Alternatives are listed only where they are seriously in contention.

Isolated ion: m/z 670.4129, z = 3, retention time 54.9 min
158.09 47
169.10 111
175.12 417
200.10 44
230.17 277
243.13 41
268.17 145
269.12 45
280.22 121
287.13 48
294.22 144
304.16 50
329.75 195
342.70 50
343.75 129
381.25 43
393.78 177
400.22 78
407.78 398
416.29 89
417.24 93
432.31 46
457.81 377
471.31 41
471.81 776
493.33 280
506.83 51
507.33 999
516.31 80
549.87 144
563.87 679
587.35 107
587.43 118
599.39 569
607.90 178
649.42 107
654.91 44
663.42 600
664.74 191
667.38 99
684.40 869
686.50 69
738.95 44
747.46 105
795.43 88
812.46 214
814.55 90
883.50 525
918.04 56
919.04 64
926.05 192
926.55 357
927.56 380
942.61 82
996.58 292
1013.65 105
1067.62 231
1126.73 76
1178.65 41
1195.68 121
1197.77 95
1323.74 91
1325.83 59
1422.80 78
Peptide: [+229.1629]-K[+229.1629]VQQALAQPAVLER (confidence 99%)
Modifications: a TMT 6/10/11-plex tag on the N-terminus and a TMT 6/10/11-plex tag on K1
Molecular formula: C84[13C]8H159N23[15N]2O24
Precursor mass error: -1.5 ppm
Backbone bonds with an ion: 13 of 13
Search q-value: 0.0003
Neutral mass: 2008.217 Da
Peak labels: 175.12 y1 | 304.16 y2 | 417.24 y3 | 516.31 y4 | 587.35 y5 | 684.40 y6 | 342.70 y6++ | 812.46 y7 | 883.50 y8 | 996.58 y9 | 1067.62 y10 | 1195.68 y11 | 1323.74 y12 | 1422.80 y13 | 587.43 b1 | 294.22 b1++ | 686.50 b2 | 343.75 b2++ | 814.55 b3 | 407.78 b3++ | 942.61 b4 | 471.81 b4++ | 1013.65 b5 | 507.33 b5++ | 1126.73 b6 | 563.87 b6++ | 1197.77 b7 | 599.39 b7++ | 1325.83 b8 | 663.42 b8++ | 747.46 b10++ | 158.09 y1-NH3 | 287.13 y2-NH3 | 400.22 y3-NH3 | 667.38 y6-NH3 | 795.43 y7-NH3 | 1178.65 y11-NH3 | 654.91 b8-NH3++ | 738.95 b10-NH3++ | 664.74 p-NH3+++ | 169.10 int(PA) | 200.10 int(QA) | 243.13 int(LE) | 268.17 int(PAV) | 381.25 int(PAVL) | 230.17 intact tag

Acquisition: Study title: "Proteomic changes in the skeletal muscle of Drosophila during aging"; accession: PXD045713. The sample material stems from Drosophila melanogaster. The sample: run type: fraction series; strain: w1118; material: thorax (skeletal muscle), male; mixed conditions: age 1 week and 8 weeks; fraction: 4. The protease here was trypsin. Measured on Orbitrap Fusion (HCD).